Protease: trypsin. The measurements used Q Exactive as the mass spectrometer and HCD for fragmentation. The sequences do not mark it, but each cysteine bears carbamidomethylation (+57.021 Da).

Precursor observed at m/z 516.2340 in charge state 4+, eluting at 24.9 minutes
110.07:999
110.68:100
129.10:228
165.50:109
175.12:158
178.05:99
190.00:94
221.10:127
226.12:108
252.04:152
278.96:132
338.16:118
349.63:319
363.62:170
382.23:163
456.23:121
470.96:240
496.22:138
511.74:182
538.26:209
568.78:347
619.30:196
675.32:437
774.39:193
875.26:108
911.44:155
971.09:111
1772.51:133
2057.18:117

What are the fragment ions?
175.12 y1 +R, 538.26 y4 +EAY, 675.32 y5 +H, 338.16 y5++, 774.39 y6 +V, 911.44 y7 +H, 456.23 y7++, 568.78 y9++ +PQ, 619.30 y10++ +T, 363.62 b6++, 221.10 b2-CH4SO, 511.74 p-H2O++++, 226.12 internal-PQ, 110.07 immonium H

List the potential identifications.
M[Oxidation]HCSGHVTPQHVHEAYR (confidence 0.99)

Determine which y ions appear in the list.
y1, y4, y5, y6, y7, y9 and y10.

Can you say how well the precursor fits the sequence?
Theoretical m/z = 516.2337, thus error = +0.6 ppm.

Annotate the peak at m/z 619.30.
The peak at m/z 619.30 belongs to y10++, i.e. the last 10 residues (TPQHVHEAYR), charge 2+.